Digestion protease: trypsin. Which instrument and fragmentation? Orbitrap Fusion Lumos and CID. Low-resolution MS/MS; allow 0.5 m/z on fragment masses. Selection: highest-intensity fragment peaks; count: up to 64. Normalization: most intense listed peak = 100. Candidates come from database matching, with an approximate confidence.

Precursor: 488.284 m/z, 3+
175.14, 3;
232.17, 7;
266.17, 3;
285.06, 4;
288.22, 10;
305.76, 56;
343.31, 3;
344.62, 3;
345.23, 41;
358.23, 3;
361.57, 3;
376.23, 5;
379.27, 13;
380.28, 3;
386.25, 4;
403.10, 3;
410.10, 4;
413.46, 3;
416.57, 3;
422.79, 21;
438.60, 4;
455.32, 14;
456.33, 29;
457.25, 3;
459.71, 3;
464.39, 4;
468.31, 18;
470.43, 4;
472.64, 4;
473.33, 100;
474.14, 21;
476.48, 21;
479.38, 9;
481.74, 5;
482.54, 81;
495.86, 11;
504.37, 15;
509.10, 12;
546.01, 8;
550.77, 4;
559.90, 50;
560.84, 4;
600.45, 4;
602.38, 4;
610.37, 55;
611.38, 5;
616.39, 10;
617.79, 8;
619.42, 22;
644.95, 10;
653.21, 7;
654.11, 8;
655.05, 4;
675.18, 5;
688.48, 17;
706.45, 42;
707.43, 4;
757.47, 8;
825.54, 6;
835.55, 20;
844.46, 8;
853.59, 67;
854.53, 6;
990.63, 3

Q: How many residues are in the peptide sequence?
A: It has 10 residues.

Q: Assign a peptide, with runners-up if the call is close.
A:
1. (tmt)-LLYSFHQLGR, very high, 99%

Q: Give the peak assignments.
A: 175.14 = y1; 232.17 = y2; 305.76 = y5++; 343.31 = b1; 345.23 = y3; 379.27 = y6++; 422.79 = y7++; 455.32 = y4-H2O; 456.33 = b2; 457.25 = b2 isotope; 473.33 = y4; 474.14 = y4 isotope; 482.54 = precursor-H2O+++; 495.86 = b6++; 504.37 = y8++; 559.90 = b7++; 610.37 = y5; 611.38 = y5 isotope; 616.39 = b8++; 619.42 = b3; 644.95 = b9++; 688.48 = b4-H2O; 706.45 = b4; 707.43 = b4 isotope; 757.47 = y6; 835.55 = b5-H2O; 844.46 = y7; 853.59 = b5; 854.53 = b5 isotope; 990.63 = b6

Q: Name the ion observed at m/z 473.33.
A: The peak at m/z 473.33 is the ion y4, which here means the last 4 residues (QLGR), charge 1+.

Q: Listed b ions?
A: b1, b2, b3, b4, b5, b6, b7, b8 and b9.

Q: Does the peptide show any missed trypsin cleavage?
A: Zero.

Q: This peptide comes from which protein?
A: Apoptosis inhibitor 5 (API5, Q9BZZ5), residues 346 to 355.